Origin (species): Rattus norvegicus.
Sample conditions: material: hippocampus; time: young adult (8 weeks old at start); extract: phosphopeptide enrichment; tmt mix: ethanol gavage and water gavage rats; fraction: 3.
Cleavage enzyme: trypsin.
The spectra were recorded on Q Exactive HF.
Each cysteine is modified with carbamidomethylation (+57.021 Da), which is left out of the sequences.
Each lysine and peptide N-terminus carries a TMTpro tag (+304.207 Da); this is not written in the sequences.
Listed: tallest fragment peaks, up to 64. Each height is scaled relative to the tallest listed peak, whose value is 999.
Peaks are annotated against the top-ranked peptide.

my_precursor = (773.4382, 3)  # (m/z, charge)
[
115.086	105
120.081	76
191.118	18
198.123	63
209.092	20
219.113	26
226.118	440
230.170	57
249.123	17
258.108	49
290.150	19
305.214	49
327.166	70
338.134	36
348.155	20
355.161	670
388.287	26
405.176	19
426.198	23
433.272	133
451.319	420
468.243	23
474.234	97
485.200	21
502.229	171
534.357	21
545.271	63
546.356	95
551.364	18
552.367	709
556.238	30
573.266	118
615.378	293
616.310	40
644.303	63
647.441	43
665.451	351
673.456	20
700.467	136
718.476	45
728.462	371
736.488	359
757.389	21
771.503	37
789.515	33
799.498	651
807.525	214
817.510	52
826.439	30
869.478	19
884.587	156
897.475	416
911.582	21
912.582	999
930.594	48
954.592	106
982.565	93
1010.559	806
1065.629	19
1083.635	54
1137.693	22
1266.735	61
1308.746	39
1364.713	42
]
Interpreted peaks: 120.08 [immonium F], 191.12 [internal FA-CO], 198.12 [internal PQ-CO], 219.11 [internal FA], 226.12 [internal PQ], 258.11 [internal QE], 290.15 [internal FAA], 305.21 [intact tag], 348.16 [internal EFA], 355.16 [internal PQE], 405.18 [internal QEF], 433.27 [b1], 451.32 [y1], 468.24 [internal LPQE], 502.23 [internal PQEF], 534.36 [y2-H2O], 546.36 [b2], 552.37 [y2], 573.27 [internal PQEFA], 615.38 [b3-H3PO4], 644.30 [internal PQEFAA], 647.44 [y3-H2O], 665.45 [y3], 718.48 [y4-H2O], 728.46 [b4-H3PO4], 736.49 [y4], 789.52 [y5-H2O], 799.50 [b5-H3PO4], 807.53 [y5], 826.44 [b4], 869.48 [a5], 897.48 [b5], 912.58 [b6-H3PO4], 954.59 [y6], 982.57 [a6], 1010.56 [b6], 1065.63 [y7-H2O], 1083.64 [y7], 1137.69 [b8-H3PO4], 1266.74 [b9-H3PO4], 1308.75 [y9], 1364.71 [b9]
Top hit: QLS(ph)IALPQEFAALTK [99%]
Precursor error: -0.7 ppm
Explained intensity: 88%
Neutral mass: 2317.293 Da